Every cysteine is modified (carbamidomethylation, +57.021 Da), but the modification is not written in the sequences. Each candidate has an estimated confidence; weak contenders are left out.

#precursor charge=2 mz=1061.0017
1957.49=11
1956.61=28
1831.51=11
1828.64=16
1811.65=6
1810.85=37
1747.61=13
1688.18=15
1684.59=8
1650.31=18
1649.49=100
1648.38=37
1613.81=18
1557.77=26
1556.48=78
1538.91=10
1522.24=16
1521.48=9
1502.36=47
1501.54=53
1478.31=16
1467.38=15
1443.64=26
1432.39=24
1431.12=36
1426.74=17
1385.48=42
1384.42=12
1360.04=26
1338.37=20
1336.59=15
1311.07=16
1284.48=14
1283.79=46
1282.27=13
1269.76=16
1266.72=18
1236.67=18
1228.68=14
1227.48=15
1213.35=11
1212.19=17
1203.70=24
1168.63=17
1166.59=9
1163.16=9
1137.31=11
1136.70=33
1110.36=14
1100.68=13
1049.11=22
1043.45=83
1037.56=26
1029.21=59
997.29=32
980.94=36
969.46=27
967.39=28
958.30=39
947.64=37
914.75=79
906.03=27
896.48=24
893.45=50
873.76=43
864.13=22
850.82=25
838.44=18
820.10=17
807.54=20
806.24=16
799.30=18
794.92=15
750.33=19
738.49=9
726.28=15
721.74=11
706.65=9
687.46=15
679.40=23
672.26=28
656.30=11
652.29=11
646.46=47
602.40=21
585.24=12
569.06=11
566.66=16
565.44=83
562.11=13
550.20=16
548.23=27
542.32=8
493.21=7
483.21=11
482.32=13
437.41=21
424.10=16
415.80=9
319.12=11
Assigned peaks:
437.41  y3+
493.21  b9++
548.23  y4-NH3+
565.44  y4+
569.06  y9++
602.40  b6-H2O+
806.24  y6+
838.44  b8+
893.45  y7+
967.39  b9-H2O+
1100.68  b10+
1136.70  y9+
1266.72  y10-NH3+
1283.79  y10+
1426.74  b13-NH3+
1443.64  b13+
1501.54  y12+
1502.36  y12+ M+1
1684.59  b15+
1810.85  b16-NH3+
Assignment: ATSNVFAM[Oxidation]FDQSQIQE[Methyl]FK [90%]
Calculated mass: 2119.9885 Da | Error: +0.2 ppm | Explained intensity: 24% | Backbone bonds with an ion: 9 of 17 | Precursor neutral mass: 2119.989 Da | Stretches of unproven order: A1-F6, A7-M8, E16-K18

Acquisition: The origin of the sample is Homo sapiens. The study asks how the paralogous pseudokinases NRBP1 and NRBP2 regulate LINE1 retrotransposition. Endogenous NRBP1/2 was immunoprecipitated from MCF-7 cells with an antibody recognising both proteins and compared with a normal rabbit IgG control, in three replicates, to define the interactome. Conditions of this sample: strain: MCF-7; material: cells; extract: immunoprecipitate, in-gel trypsin digest. The digest was prepared with trypsin. Fragment tolerance: 0.5 m/z.